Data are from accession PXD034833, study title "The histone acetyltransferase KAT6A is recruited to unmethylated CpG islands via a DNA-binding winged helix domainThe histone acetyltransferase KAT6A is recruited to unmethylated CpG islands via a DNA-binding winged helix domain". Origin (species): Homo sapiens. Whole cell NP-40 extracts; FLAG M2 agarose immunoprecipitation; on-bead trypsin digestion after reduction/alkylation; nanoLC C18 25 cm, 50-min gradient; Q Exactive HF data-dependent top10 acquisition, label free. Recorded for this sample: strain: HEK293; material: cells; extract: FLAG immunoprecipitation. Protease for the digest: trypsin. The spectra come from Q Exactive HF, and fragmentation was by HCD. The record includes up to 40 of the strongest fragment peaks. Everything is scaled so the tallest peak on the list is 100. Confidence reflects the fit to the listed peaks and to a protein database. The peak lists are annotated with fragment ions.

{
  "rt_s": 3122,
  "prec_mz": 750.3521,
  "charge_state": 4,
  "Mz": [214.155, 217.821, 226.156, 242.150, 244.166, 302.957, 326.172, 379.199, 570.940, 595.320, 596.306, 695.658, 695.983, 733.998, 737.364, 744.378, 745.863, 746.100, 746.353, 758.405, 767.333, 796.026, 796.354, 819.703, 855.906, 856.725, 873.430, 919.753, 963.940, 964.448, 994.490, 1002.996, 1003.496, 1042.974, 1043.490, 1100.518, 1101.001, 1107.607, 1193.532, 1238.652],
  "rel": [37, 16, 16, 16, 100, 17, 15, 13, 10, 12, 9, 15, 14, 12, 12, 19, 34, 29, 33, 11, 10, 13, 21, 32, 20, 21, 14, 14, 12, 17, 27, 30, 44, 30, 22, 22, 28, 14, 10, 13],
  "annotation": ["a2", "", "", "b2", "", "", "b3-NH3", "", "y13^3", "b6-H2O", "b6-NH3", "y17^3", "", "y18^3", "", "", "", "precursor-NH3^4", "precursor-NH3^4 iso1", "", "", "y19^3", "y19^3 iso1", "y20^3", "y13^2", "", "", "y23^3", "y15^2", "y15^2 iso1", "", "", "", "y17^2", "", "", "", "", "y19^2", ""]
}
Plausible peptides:
1. QITAQAWDGTTDYQVEETSREREER: 90%
Mods: none
Calculated monoisotopic mass: 2997.3700 Da
Precursor mass error: +3.1 ppm
Share of listed intensity explained: 42%
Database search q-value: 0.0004
Observed mass: 2997.379 Da
Order taken from the database: Q1-I2, T3-Q5, G9-T10, T11-D12, Y13-R25